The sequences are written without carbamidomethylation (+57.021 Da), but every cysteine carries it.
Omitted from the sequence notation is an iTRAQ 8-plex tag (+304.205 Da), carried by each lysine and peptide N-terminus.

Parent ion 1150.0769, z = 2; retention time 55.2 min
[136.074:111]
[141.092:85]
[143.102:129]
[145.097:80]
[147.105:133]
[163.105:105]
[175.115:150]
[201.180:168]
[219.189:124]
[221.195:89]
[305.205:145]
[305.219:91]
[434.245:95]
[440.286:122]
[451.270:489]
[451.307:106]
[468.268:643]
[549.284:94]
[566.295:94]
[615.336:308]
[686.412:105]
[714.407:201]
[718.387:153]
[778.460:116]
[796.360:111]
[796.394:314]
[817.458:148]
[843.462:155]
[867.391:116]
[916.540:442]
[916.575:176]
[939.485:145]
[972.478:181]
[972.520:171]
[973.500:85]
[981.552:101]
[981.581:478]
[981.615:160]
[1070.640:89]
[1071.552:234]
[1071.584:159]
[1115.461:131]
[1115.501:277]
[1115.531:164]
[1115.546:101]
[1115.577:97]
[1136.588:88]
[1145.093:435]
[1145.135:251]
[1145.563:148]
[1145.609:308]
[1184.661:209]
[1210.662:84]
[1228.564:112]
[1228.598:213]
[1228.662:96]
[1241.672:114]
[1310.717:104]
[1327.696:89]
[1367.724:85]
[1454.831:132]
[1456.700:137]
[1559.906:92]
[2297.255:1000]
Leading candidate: YFVEEVIGFDETDLYR
Confidence: 0.99
PTMs: only the fixed ones | Chemical formula: C100[13C]7H155N22[15N]O33 | Calculated monoisotopic mass: 2298.1363 Da | Intensity explained: 33% | Bonds covered: 10 of 15 | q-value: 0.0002 | Neutral mass: 2298.139 Da | Stretches of unproven order: E5-V6, F9-D10, E11-T12, L14-R16
Interpreted peaks: 451.270 (y(3)), 566.295 (y(4)), 796.394 (y(6)), 1115.501 (y(9)), 1228.598 (y(10)), 1456.700 (y(12)), 468.268 (b(1)), 615.336 (b(2)), 714.407 (b(3)), 843.462 (b(4)), 1071.552 (b(6)), 1184.661 (b(7)), 1241.672 (b(8)), 434.245 (y(3)-NH3), 440.286 (a(1)), 686.412 (a(3)), 136.074 (Y immonium)

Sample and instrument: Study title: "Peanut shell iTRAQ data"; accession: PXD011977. The sample was taken from Arachis hypogaea. Sample details: run type: fraction series; material: shell; extract: high-pH reversed-phase peptide fraction; itraq channels: mixed treatment conditions. Cleaved with trypsin. Instrument | TripleTOF 5600.